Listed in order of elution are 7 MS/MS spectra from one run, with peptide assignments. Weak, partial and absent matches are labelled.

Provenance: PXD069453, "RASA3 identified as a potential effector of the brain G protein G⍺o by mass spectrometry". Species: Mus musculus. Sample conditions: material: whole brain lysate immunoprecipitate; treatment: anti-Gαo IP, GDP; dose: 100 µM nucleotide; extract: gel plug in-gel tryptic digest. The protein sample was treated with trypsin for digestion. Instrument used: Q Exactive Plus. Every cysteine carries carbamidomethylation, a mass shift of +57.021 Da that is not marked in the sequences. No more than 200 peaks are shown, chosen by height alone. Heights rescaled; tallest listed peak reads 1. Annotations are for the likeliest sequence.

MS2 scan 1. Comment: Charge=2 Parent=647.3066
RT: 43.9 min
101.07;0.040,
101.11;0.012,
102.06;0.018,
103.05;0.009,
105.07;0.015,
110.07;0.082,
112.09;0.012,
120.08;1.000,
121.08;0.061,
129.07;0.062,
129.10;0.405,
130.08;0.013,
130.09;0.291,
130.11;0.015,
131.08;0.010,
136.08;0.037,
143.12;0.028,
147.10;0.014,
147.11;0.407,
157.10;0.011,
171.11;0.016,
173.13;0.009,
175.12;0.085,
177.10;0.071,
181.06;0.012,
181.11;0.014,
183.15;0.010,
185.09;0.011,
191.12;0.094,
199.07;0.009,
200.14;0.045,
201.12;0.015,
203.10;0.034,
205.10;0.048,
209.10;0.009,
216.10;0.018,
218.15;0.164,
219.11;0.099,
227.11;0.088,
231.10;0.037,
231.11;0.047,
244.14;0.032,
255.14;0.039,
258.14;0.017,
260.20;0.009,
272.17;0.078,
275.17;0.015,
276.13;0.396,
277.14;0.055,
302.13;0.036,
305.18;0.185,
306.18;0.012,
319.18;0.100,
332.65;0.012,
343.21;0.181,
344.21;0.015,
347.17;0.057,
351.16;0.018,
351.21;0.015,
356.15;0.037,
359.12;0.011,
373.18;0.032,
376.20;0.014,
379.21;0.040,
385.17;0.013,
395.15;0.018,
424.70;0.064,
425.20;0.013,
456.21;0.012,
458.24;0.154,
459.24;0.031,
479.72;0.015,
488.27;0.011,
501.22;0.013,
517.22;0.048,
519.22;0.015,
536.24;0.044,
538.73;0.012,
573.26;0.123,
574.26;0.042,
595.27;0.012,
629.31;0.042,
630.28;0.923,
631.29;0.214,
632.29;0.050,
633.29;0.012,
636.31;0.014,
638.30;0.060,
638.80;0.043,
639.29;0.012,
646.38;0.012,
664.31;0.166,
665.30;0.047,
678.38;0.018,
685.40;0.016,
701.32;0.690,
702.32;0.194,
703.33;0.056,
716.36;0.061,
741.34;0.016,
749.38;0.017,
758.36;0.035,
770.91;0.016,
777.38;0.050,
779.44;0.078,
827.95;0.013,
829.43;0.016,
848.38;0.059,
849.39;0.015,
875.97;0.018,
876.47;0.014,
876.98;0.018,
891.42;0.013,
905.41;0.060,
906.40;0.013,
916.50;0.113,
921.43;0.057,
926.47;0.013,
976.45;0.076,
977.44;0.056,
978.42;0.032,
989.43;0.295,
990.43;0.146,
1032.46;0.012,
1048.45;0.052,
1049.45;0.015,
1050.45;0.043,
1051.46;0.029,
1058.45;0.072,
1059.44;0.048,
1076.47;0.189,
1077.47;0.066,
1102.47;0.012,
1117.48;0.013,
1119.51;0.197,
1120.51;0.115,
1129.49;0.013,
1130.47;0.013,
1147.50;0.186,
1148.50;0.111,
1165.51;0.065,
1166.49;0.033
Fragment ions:
y1: 147.11
y2: 218.15
y3: 305.18
y5: 517.22
y7: 758.36
y8: 921.43
y9: 1050.45
b2: 244.14
b3: 373.18
b4: 536.24
b5: 664.31
b5^2: 332.65
b6: 777.38
b8: 989.43
b9: 1076.47
b9^2: 538.73
b10: 1147.50
b10^2: 574.26
y1-H2O: 129.10
y1-NH3: 130.09
y2-H2O: 200.14
y2-NH3: 201.12
y7-NH3: 741.34
y9-H2O: 1032.46
y10-NH3^2: 595.27
b2-NH3: 227.11
b3-NH3: 356.15
b4-NH3: 519.22
b9-H2O: 1058.45
b9-NH3: 1059.44
b10-H2O: 1129.49
b10-NH3: 1130.47
a5: 636.31
a10: 1119.51
precursor-H2O^2: 638.30
immonium Q: 101.07
immonium K: 101.11
immonium E: 102.06
immonium R-NH3: 112.09
immonium Y: 136.08
y1-H2O isotope: 130.11
y3 isotope: 306.18
precursor-H2O^2 isotope: 638.80
b8 isotope: 990.43
y9 isotope: 1051.46
b9 isotope: 1077.47
a10 isotope: 1120.51
b10 isotope: 1148.50
Sequence: SREYQLN(-nh3)DSAK
Confidence in the match: possible
Other candidates: none close

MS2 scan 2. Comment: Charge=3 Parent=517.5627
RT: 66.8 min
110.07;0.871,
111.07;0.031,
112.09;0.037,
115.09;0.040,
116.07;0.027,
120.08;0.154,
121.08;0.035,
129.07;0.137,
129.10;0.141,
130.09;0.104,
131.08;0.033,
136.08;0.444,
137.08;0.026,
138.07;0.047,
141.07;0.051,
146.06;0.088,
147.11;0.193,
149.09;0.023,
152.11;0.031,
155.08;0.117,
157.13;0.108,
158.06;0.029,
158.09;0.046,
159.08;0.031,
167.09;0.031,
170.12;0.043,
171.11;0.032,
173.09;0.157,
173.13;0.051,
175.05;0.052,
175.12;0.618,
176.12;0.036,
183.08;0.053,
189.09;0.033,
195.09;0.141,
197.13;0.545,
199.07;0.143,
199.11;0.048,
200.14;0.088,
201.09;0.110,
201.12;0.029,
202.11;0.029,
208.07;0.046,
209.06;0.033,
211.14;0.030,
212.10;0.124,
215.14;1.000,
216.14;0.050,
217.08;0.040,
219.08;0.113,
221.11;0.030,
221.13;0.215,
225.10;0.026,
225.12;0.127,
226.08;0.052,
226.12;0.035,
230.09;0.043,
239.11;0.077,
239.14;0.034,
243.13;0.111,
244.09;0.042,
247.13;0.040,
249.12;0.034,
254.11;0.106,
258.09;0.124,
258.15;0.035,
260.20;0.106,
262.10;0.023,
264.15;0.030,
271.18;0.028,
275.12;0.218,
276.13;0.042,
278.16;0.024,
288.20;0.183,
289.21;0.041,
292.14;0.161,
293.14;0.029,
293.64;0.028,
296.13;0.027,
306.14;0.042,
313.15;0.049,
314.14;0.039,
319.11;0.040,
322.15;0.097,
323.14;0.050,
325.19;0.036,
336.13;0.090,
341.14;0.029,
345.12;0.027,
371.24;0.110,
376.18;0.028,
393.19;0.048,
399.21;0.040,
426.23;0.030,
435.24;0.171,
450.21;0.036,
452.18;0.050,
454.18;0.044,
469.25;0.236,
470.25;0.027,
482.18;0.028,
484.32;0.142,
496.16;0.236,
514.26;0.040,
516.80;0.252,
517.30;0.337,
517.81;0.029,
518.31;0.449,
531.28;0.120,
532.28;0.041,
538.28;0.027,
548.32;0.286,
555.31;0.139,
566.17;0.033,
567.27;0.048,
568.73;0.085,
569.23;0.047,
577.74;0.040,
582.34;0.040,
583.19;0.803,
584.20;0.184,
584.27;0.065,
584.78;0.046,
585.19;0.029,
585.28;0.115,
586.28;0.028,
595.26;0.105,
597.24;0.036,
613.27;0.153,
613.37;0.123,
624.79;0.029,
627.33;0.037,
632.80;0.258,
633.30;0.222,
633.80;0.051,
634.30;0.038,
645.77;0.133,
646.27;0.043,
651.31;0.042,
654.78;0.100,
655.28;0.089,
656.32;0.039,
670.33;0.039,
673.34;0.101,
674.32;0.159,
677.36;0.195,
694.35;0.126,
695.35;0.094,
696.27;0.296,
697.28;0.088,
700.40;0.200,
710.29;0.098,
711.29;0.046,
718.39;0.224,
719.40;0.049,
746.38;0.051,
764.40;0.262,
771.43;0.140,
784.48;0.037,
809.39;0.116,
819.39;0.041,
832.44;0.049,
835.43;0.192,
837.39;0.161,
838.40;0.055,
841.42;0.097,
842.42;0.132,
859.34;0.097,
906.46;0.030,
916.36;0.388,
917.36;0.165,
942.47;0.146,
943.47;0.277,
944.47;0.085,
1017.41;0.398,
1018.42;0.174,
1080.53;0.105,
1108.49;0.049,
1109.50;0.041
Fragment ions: -
Sequence: no confident match

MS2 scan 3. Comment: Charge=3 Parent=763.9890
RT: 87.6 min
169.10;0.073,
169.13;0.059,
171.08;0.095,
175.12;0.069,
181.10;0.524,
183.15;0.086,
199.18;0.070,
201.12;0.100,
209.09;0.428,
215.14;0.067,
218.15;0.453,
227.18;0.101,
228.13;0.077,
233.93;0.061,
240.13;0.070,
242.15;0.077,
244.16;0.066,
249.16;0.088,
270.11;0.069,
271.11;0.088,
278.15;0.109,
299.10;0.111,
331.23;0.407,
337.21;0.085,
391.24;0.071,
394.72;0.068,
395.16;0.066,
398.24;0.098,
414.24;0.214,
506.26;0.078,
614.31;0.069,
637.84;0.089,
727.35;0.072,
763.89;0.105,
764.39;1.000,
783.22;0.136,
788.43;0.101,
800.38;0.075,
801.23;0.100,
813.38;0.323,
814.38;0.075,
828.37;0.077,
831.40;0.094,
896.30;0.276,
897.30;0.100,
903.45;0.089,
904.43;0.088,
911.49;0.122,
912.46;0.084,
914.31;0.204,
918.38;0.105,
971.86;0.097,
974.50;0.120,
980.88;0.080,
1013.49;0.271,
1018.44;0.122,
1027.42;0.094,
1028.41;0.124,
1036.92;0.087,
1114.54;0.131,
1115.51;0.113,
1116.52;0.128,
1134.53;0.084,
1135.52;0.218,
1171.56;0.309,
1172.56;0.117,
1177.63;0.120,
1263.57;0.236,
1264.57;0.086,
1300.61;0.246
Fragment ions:
y2: 218.15
y3: 331.23
y6^2: 337.21
y7: 788.43
y7^2: 394.72
y8: 903.45
y9: 974.50
y10: 1134.53
y11: 1263.57
y15^2: 831.40
b6: 801.23
b7: 914.31
b8: 1027.42
b17^2: 1036.92
y2-NH3: 201.12
y10-H2O: 1116.52
b6-H2O: 783.22
b7-H2O: 896.30
b16-NH3^2: 971.86
b17-NH3^2: 1028.41
b7-H2O isotope: 897.30
y11 isotope: 1264.57
Sequence: (ac)-ECCHGDLLECADDRADLAK
Confidence in the match: probable
Other candidates: none close
Mods: acetylation on the N-terminus
Precursor mass error: -0.4 ppm
Cleavages seen: 11 of 18
Stretches of unproven order: E1-H4, G5-D6, R14-D16, A18-K19

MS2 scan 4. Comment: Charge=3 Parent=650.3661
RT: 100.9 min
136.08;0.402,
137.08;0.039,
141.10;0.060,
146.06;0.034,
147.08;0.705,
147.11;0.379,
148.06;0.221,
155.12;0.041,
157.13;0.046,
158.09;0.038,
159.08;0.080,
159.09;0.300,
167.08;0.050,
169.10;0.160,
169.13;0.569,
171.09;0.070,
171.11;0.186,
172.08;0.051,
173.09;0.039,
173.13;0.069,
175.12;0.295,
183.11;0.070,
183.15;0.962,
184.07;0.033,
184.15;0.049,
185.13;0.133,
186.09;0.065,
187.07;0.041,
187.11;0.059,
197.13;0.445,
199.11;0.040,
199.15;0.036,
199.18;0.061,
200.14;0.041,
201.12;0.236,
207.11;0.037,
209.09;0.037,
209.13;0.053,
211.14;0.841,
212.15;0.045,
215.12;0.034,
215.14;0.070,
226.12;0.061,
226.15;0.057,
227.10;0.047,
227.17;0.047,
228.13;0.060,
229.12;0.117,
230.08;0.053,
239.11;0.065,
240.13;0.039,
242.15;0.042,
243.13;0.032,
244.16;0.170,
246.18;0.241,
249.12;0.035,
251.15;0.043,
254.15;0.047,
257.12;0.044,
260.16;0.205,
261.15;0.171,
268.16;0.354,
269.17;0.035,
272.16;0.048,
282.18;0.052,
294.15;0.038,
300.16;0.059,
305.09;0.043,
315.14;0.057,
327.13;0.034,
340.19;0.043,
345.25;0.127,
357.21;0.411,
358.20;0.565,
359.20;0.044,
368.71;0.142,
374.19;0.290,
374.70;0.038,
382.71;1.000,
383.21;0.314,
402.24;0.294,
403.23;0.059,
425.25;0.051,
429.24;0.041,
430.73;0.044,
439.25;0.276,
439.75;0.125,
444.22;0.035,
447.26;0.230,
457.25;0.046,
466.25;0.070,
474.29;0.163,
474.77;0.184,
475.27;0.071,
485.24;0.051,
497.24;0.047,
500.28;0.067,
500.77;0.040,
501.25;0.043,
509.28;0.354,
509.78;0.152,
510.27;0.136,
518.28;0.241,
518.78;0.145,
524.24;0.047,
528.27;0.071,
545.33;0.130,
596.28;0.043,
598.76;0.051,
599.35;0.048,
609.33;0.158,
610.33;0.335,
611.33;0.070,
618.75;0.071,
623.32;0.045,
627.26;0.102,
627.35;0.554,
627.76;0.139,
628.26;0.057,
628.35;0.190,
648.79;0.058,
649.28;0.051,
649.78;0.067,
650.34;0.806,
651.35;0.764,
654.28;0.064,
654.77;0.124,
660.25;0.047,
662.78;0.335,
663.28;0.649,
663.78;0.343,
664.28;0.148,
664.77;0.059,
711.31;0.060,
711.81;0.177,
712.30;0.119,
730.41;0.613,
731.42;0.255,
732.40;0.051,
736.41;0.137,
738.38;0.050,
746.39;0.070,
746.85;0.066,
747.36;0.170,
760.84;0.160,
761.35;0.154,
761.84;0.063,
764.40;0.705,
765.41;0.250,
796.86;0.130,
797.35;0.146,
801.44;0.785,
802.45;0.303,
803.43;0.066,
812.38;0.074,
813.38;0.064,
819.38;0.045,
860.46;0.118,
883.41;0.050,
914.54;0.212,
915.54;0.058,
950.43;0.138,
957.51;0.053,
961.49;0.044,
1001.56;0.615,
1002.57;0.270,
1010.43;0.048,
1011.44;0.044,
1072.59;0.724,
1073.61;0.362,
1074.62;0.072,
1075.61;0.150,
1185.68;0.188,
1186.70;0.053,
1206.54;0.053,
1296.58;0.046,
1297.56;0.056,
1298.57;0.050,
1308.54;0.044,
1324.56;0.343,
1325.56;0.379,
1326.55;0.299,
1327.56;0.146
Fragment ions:
y1: 147.11
y2: 246.18
y3: 345.25
y3^2: 173.13
y4: 474.29
y5: 545.33
y7: 730.41
y8: 801.44
y9: 914.54
y10: 1001.56
y11: 1072.59
y12: 1185.68
b1: 171.11
b2: 228.13
b6: 627.35
b7: 764.40
b7^2: 382.71
b8^2: 439.25
b9^2: 474.77
b10^2: 518.28
b5-NH3: 497.24
b5-NH3^2: 249.12
b6-H2O: 609.33
b7-H2O: 746.39
b7-NH3^2: 374.19
b8-NH3: 860.46
b8-NH3^2: 430.73
b9-NH3^2: 466.25
b10-H2O^2: 509.28
a2: 200.14
a6: 599.35
a7: 736.41
internal LAG: 242.15
internal IAS-H2O: 254.15
internal AGQ: 257.12
internal IAS: 272.16
internal AEV: 300.16
b7-NH3^2 isotope: 374.70
b7^2 isotope: 383.21
b8^2 isotope: 439.75
b9^2 isotope: 475.27
b10-H2O^2 isotope: 509.78
b10^2 isotope: 518.78
b6 isotope: 628.35
y7 isotope: 731.42
b7 isotope: 765.41
y8 isotope: 802.45
y9 isotope: 915.54
y10 isotope: 1002.57
Sequence: (ac)-KGNTALHIASLAGQAEVVK
Confidence in the match: probable
Other candidates: none close
Mods: acetylation on the N-terminus
Precursor mass error: +1.2 ppm
Cleavages seen: 14 of 18
Stretches of unproven order: N3-L6, G13-Q14

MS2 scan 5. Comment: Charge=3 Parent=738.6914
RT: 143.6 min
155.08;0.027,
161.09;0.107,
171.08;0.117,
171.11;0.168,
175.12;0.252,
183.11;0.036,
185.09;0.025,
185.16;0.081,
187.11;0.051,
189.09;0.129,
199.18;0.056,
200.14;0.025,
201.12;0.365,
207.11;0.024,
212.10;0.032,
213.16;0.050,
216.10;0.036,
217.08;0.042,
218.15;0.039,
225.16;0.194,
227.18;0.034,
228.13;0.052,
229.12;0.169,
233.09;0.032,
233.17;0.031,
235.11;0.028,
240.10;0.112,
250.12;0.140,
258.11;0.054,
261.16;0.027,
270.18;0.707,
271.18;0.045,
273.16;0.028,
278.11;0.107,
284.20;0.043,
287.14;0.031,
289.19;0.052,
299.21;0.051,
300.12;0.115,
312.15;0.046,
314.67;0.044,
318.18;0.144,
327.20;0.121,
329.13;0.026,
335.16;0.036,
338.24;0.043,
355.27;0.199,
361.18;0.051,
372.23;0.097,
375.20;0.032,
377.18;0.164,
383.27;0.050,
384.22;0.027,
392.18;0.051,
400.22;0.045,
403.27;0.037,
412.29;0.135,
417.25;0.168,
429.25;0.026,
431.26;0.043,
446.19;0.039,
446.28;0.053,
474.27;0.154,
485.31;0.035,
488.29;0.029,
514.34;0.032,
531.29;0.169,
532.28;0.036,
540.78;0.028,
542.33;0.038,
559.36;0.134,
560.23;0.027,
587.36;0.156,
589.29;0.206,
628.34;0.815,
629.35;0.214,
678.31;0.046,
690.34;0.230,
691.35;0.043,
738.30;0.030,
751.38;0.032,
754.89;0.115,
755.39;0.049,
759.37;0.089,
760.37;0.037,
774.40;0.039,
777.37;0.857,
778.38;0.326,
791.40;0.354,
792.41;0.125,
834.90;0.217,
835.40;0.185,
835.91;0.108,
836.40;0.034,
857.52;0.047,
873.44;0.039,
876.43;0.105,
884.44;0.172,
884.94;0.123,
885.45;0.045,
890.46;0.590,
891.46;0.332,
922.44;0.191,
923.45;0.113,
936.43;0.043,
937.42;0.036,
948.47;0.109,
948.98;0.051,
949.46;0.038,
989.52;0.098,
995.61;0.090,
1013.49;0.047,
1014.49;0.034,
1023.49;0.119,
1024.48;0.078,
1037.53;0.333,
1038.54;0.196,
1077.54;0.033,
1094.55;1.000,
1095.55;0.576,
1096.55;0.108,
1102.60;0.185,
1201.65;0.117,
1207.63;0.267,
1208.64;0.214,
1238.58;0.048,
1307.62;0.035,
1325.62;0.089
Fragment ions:
y1: 175.12
y5: 751.38
y8^2: 540.78
y12^2: 754.89
y13^2: 834.90
y14^2: 884.44
y15^2: 948.47
b2: 189.09
b4: 446.19
b2-H2O: 171.08
b3-H2O: 300.12
a2: 161.09
y12^2 isotope: 755.39
y13^2 isotope: 835.40
y13^2 2nd isotope: 835.91
y13^2 3rd isotope: 836.40
y14^2 isotope: 884.94
y14^2 2nd isotope: 885.45
y15^2 isotope: 948.98
Sequence: TSEQVCSVLESLEQEYRR isolated at M+1
Confidence in the match: probable
Other candidates: none close
Mods: only the fixed ones
Cleavages seen: 8 of 17
Source protein: Kalirin (Kalrn, A2CG49)
Stretches of unproven order: T1-S2, S7-E10, S11-E13, Q14-R17

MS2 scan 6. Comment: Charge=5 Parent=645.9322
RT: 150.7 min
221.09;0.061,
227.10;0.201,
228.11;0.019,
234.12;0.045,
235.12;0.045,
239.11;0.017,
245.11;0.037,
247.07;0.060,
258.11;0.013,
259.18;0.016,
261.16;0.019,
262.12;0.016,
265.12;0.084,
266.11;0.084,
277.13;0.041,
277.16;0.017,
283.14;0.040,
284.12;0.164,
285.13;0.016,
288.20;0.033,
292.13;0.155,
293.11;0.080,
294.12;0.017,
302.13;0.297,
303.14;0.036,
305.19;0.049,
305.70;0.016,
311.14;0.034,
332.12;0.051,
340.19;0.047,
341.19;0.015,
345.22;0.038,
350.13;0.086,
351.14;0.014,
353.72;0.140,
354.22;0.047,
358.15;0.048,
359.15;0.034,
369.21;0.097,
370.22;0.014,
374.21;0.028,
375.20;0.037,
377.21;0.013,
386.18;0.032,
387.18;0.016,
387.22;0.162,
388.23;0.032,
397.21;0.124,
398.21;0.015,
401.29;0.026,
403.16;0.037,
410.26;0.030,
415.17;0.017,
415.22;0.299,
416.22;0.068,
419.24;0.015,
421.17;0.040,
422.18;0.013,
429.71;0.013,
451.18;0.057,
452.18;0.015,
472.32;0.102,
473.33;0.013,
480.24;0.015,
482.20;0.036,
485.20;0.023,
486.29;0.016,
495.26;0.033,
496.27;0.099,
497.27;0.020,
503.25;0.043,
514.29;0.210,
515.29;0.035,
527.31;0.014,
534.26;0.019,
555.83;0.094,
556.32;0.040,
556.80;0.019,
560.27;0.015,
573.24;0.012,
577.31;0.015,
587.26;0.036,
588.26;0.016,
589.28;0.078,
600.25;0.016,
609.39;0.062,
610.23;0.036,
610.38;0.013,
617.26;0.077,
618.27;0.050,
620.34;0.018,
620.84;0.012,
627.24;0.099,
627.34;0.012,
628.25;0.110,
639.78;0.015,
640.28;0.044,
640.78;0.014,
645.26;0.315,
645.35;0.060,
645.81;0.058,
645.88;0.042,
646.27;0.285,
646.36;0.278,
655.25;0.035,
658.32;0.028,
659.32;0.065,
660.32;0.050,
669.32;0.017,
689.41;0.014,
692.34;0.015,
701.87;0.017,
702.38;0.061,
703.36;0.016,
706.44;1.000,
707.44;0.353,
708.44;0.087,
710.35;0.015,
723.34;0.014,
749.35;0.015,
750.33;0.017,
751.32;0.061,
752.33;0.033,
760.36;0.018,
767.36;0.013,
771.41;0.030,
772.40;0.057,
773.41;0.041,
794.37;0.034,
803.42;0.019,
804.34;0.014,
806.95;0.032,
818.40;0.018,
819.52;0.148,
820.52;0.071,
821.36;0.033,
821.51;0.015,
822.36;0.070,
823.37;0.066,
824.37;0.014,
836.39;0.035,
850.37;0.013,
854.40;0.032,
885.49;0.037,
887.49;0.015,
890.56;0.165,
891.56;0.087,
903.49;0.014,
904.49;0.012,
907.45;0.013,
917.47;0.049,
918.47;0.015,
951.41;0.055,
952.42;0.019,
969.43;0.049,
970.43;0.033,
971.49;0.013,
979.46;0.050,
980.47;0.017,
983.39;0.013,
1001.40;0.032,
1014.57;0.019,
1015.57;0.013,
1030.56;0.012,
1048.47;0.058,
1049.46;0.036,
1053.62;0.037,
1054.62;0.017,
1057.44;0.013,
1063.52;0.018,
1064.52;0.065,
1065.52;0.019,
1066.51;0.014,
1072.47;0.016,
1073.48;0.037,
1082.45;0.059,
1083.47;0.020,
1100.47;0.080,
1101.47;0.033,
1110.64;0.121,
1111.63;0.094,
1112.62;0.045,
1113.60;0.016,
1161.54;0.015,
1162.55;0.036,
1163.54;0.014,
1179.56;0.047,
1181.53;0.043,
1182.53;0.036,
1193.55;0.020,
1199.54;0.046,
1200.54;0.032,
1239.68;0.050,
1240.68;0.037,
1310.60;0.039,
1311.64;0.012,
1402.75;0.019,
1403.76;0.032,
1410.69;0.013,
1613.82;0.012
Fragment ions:
y2: 288.20
y3: 401.29
y4: 472.32
y5: 609.39
y5^2: 305.19
y6: 706.44
y6^2: 353.72
y7: 819.52
y7^2: 410.26
y8: 890.56
y9: 1053.62
y9^2: 527.31
y10: 1110.64
y10^2: 555.83
y11: 1239.68
y11^2: 620.34
y12: 1402.75
y12^2: 701.87
y14^2: 806.95
b2: 245.11
b3: 302.13
b4: 415.22
b5: 514.29
b7: 760.36
y6-NH3: 689.41
b2-H2O: 227.10
b3-H2O: 284.12
b4-H2O: 397.21
b5-H2O: 496.27
a4: 387.22
a5: 486.29
internal GY: 221.09
internal PH: 235.12
internal TH: 239.11
internal MD: 247.07
internal GYA: 292.13
internal YEG-H2O: 332.12
internal YEG: 350.13
internal PIY: 374.21
internal EGYA: 421.17
internal PIYE: 503.25
internal PIYEG: 560.27
internal PIYEGY: 723.34
b2-H2O isotope: 228.11
b3-H2O isotope: 285.13
b3 isotope: 303.14
y5^2 isotope: 305.70
internal YEG isotope: 351.14
y6^2 isotope: 354.22
a4 isotope: 388.23
b4-H2O isotope: 398.21
b4 isotope: 416.22
internal EGYA isotope: 422.18
y4 isotope: 473.33
b5 isotope: 515.29
y11^2 isotope: 620.84
y6 isotope: 707.44
y6 2nd isotope: 708.44
y7 isotope: 820.52
y8 isotope: 891.56
y9 isotope: 1054.62
y10 isotope: 1111.63
y11 isotope: 1240.68
Sequence: (ac)-TTGIVMDSGDGVTHTVPIYEGYALPHAILR
Confidence in the match: probable
Other candidates: none close
Mods: acetylation on the N-terminus
Precursor mass error: +2.2 ppm
Cleavages seen: 17 of 29
Stretches of unproven order: T1-T2, M6-D7, S8-V16, P17-I18, L29-R30

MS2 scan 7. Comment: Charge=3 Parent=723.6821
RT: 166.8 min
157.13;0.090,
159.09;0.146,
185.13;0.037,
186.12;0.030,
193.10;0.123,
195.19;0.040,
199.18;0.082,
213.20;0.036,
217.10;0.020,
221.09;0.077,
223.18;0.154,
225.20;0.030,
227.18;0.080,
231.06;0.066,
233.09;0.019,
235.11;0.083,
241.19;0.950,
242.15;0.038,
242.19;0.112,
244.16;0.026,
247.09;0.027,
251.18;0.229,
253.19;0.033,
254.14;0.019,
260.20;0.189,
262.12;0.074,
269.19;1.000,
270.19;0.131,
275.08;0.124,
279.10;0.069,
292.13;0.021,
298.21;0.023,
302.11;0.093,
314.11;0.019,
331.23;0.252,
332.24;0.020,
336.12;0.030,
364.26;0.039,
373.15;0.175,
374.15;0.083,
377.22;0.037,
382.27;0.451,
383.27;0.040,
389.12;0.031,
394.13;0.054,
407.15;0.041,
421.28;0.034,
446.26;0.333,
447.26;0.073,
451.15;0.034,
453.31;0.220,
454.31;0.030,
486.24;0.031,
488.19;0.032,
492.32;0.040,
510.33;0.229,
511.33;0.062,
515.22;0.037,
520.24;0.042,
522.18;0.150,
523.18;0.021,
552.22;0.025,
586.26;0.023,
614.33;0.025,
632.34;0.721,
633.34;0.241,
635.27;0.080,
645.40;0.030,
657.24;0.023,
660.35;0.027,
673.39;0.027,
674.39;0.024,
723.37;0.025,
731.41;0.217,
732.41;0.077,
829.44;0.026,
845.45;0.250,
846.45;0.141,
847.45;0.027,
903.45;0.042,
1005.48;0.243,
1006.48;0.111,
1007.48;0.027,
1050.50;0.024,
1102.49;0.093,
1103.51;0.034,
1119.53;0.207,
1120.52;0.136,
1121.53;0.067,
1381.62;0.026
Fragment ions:
y2: 260.20
y3: 331.23
y4: 446.26
y5: 632.34
y6: 731.41
y7: 845.45
y8: 1005.48
y9: 1119.53
y11: 1381.62
b2: 269.19
b3: 382.27
b4: 453.31
b5: 510.33
b6: 673.39
b8: 903.45
y5-H2O: 614.33
y9-NH3: 1102.49
b2-H2O: 251.18
b3-H2O: 364.26
b5-H2O: 492.32
a2: 241.19
internal LA-CO: 157.13
internal LA: 185.13
internal GY-CO: 193.10
internal LL-CO: 199.18
internal GY: 221.09
internal LL: 227.18
internal DD: 231.06
internal LAG: 242.15
internal NC-CO: 247.09
internal FN: 262.12
internal NC: 275.08
internal YD: 279.10
internal AGY: 292.13
internal LLA: 298.21
internal WD: 302.11
internal GYD: 336.12
internal WDA: 373.15
internal CNV: 374.15
internal NCN: 389.12
internal YDD: 394.13
internal AGYD: 407.15
internal GYDD: 451.15
internal WDAL: 486.24
internal NCNV: 488.19
internal NVWD: 515.22
immonium W: 159.09
a2 isotope: 242.19
b2 isotope: 270.19
y3 isotope: 332.24
b3 isotope: 383.27
y4 isotope: 447.26
b4 isotope: 454.31
b5 isotope: 511.33
y5 isotope: 633.34
b6 isotope: 674.39
y6 isotope: 732.41
y7 isotope: 846.45
y7 2nd isotope: 847.45
y8 isotope: 1006.48
y8 2nd isotope: 1007.48
Sequence: (ac)-LLLAGYDDFNCNVWDALK
Confidence in the match: probable
Other candidates: none close
Mods: acetylation on the N-terminus
Precursor mass error: -0.2 ppm
Cleavages seen: 15 of 17
Source protein: Guanine nucleotide-binding protein G(I)/G(S)/G(T) subunit beta-1 (Gnb1, P62874)
Stretches of unproven order: L1-L2, L17-K18